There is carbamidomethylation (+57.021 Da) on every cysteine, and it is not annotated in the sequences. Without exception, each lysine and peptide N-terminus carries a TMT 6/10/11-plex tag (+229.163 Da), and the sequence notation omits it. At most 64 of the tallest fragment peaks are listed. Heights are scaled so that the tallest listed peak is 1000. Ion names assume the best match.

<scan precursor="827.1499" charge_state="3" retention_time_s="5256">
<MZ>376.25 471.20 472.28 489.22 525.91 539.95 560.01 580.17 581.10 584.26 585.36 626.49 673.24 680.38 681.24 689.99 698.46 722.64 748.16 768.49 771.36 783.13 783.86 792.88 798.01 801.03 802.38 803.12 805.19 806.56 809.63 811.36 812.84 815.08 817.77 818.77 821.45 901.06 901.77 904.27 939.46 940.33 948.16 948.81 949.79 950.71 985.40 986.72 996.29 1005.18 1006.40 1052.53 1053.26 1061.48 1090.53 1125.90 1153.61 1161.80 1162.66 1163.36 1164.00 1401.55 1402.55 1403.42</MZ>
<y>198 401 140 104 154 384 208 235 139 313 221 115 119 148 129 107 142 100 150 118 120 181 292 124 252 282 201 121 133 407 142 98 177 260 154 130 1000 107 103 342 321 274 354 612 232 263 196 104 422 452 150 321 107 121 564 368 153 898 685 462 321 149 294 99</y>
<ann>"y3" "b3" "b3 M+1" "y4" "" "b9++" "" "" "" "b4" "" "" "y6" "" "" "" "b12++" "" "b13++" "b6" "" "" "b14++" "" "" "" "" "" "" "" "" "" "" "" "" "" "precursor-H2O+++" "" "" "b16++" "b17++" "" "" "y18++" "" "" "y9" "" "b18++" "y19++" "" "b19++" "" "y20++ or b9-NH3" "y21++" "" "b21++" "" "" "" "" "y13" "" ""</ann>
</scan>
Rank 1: AGLLPSGPRPGYVAIQALLSNR (prob. 99%)
Mass error: +0.2 ppm | Explained intensity: 43% | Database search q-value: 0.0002 | Protein match: NADPH:adrenodoxin oxidoreductase, mitochondrial (Fdxr, Q61578) | Taxon: Mus musculus | Neutral mass: 2478.428 Da | Order not shown by the fragments: G2-L3, P5-S6, G7-R9, P10-Y12, I15-Q16, S20-N21

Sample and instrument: The sample was taken from Mus musculus. The peptides result from digestion with trypsin. MS2 fragmentation method: CID. Fragment m/z values are accurate only to about 0.5.